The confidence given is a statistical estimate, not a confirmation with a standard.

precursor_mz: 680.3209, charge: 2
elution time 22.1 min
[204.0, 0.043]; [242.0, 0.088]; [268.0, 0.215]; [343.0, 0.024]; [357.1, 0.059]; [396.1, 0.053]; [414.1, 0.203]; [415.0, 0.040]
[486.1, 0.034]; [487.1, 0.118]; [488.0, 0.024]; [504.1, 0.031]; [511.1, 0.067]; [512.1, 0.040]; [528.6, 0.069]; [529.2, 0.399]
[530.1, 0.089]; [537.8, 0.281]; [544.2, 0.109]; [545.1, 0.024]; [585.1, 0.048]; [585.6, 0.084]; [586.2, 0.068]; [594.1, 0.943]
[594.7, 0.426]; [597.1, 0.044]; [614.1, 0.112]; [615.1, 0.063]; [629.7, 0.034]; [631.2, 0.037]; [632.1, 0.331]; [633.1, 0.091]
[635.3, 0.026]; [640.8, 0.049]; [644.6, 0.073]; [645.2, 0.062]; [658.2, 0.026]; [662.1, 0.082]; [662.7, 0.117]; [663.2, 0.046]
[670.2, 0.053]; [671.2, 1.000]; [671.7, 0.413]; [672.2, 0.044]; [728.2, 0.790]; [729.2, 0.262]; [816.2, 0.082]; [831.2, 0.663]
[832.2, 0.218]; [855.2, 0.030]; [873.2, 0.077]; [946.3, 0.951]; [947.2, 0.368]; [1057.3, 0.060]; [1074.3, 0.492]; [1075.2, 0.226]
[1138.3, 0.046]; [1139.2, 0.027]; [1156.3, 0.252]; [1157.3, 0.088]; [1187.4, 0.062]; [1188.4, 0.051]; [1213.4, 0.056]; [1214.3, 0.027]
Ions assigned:
671.2: precursor-H2O++
946.3: y9
594.1: y11++
728.2: y7
831.2: y8
1074.3: y10
529.2: b5
947.2: y9 isotope
632.1: b6
537.8: y10++
1156.3: b11
1075.2: y10 isotope
832.2: y8 isotope
268.0: b3-H2O
414.1: b4
487.1: y4
614.1: b6-H2O
544.2: y5
633.1: b6 isotope
530.1: b5 isotope
1157.3: b11 isotope
816.2: b8
873.2: b9
644.6: y12++
511.1: b5-H2O
1187.4: y11
1057.3: y10-NH3
1213.4: b12
396.1: b4-H2O
1188.4: y11 isotope
1138.3: b11-H2O
204.0: y2
415.0: b4 isotope
631.2: y6
855.2: b9-H2O
1139.2: b11-H2O isotope
1214.3: b12 isotope
545.1: y5 isotope
488.0: y4 isotope
Hits:
#1 ATLQDCPSGPWGK (confident, 99%)
Modifications: none | Chemical formula: C59H90N16O19S | Calculated mass: 1358.6289 Da | Cleavages seen: 11 of 12 | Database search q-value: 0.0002 | Specificity: one end was not made by the enzyme

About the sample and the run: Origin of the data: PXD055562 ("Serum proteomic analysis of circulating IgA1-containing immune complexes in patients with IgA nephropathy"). Sample source (organism): Homo sapiens. Proteins were cut into peptides with trypsin. The spectra were recorded on LTQ Orbitrap Velos. Fragments were measured at unit resolution, so match them within 0.5 m/z.